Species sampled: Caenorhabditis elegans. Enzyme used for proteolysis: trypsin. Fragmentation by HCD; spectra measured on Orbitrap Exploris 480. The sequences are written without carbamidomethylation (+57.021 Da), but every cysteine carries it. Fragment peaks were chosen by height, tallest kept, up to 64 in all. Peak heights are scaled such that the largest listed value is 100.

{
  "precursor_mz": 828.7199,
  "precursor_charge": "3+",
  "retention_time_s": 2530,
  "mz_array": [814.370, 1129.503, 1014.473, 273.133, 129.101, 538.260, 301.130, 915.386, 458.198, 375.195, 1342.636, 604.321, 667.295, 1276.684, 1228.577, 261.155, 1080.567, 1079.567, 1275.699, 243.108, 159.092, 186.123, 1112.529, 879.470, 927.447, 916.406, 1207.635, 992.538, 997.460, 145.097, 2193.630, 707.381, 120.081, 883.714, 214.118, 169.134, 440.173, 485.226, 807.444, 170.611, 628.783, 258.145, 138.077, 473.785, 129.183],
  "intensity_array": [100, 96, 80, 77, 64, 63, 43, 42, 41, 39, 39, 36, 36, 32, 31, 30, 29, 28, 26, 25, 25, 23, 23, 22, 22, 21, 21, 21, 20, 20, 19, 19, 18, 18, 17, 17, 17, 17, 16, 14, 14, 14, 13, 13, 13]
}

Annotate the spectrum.
mz,ion
261.155,y2 +NK
375.195,y3 +N
538.260,y4 +Y
667.295,y5 +E
814.370,y6 +F
927.447,y7 +I
1129.503,y9 +DS
1228.577,y10 +V
1342.636,y11 +N
301.130,b2 +NW
915.386,b7
458.198,b7^2+
1014.473,b8 +V
628.783,b10^2+ +QN
129.101,y1-H2O
997.460,y8-NH3
273.133,a2
186.123,int. NV-CO
214.118,int. NV
243.108,int. QN
258.145,int. EK
120.081,imm. F
159.092,imm. W

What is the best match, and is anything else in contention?
NWEKENNVQNVDSIFEYNNK
Probability correct: 99%
Runners-up: none